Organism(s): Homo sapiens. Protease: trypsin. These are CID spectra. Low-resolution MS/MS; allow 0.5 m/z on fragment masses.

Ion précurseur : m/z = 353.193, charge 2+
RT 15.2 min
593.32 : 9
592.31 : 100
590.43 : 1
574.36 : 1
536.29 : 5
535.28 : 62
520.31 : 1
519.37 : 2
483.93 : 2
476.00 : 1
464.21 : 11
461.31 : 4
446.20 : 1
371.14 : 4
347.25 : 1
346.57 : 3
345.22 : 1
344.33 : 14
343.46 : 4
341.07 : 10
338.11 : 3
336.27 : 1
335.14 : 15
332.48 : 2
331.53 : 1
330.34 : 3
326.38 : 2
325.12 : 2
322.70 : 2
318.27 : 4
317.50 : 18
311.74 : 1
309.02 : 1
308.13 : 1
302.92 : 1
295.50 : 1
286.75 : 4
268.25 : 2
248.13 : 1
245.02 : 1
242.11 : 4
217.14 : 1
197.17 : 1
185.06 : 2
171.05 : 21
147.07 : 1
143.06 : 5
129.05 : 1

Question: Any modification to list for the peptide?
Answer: Nope.

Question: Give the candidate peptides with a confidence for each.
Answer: LGAESTK
Posterior probability: 99%

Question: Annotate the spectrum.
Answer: y_6 at 592.31, y_5 at 535.28, b_2 at 171.05, y_3 at 335.14, p-H2O++ at 344.33, y_4 at 464.21, y_6 isotope at 593.32, a_2 at 143.06, y_5 isotope at 536.29, b_3 at 242.11, b_4 at 371.14, y_5++ at 268.25